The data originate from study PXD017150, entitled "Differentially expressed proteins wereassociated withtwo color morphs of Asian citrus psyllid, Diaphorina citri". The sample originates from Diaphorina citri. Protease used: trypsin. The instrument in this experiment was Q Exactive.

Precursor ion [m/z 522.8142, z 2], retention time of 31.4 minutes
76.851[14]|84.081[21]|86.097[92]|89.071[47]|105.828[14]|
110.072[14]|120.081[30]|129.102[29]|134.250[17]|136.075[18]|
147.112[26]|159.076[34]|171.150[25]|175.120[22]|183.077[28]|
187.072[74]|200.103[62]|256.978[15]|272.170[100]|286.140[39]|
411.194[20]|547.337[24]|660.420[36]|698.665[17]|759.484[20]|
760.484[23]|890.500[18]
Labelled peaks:
84.081,imm K-NH3
86.097,imm L/I
120.081,imm F
129.102,y1-H2O
147.112,y1
159.076,a2
187.072,b2
286.140,b3
547.337,y4
660.420,y5
759.484,y6
First choice: DAVVLFRPK - confident, 99%
PTMs: none; Chemical formula: C49H81N13O12; Error: +1.0 ppm; Matched intensity: 48%; Cleavages seen: 5 of 8; Organism: Diaphorina citri; Precursor neutral mass: 1043.614 Da; Residues whose order the peaks leave open: D1-A2, F6-P8